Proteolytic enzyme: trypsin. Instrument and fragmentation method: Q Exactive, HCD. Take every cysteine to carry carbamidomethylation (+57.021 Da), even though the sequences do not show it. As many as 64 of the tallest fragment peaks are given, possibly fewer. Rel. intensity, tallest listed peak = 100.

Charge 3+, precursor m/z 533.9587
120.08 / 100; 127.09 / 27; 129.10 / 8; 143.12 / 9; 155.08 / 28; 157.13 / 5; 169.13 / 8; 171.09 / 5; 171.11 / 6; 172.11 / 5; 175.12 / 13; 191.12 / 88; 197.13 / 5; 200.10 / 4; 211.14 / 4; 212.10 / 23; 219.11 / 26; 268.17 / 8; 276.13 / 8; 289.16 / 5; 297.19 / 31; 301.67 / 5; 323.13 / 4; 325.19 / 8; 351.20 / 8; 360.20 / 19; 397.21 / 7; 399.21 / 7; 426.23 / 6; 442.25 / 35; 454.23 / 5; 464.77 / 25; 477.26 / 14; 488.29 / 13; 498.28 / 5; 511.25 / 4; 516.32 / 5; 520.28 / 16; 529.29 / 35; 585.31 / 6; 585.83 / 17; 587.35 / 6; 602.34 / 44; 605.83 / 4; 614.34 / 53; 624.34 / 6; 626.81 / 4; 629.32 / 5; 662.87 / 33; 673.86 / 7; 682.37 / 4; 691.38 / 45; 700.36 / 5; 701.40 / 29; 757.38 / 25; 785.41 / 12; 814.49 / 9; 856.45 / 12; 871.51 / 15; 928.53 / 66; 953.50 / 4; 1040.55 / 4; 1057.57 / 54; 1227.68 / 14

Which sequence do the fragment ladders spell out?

The uncharged mass of the precursor at m/z 533.9587 (3+) is 1598.854 Da.

Series: y; read from: C-terminus; start: water plus a proton (19.018):
y1 175.12: +156.10 = R
y2 289.16: +114.04 = N
y3 360.20: +71.04 = A
y4 488.29: +128.09 = K
y5 602.34: +114.05 = N
y6 701.40: +99.06 = V
y7 814.49: +113.09 = L/I
y8 871.51: +57.02 = G
y9 928.53: +57.02 = G
y10 1057.57: +129.04 = E
y12 1227.68: +170.11 = a gap (could be A + V, or G + L/I, in either order)
From the last y ion up to MH+: 372.18 = residues left unassigned

b-ion ladder, read starting at the N-terminus, from a single proton (1.007):
b2 219.11: +218.10 = a gap (could be A + F, in either order)
b3 276.13: +57.02 = G

Across the two ladders, b 276.13 to the complement of y 1227.68: 97.06 = P

What the steps support is {218.10}GP{170.11}EGGLVNKANR; they leave the rest open. Read L as L or I.

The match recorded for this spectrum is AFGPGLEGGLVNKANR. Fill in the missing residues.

- AF: calculated 218.106, observed 218.10
- GL: calculated 170.106, observed 170.11
Its calculated mass is 1598.853 Da, and the precursor gives 1598.854.

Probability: 99%
Assigned peaks: y1 175.12, y2 289.16, y3 360.20, y4 488.29, y5 602.34, y5^2 301.67, y6 701.40, y6^2 351.20, y7 814.49, y8 871.51, y9 928.53, y9^2 464.77, y10 1057.57, y10^2 529.29, y11^2 585.83, y12 1227.68, y12^2 614.34, y13^2 662.87, y13^3 442.25, y14^2 691.38, b2 219.11, b3 276.13, y5-NH3 585.31, y10-NH3 1040.55, y10-H2O^2 520.28, y12-NH3^2 605.83, y14-H2O^2 682.37, a2 191.12, internal GP-CO 127.09, internal GL-CO 143.12, internal GP 155.08, internal GL 171.11, internal GPG 212.10, internal PGL 268.17, internal GPGL 325.19, internal PGLE 397.21, internal PGLEG 454.23, internal PGLEGG 511.25, imm F 120.08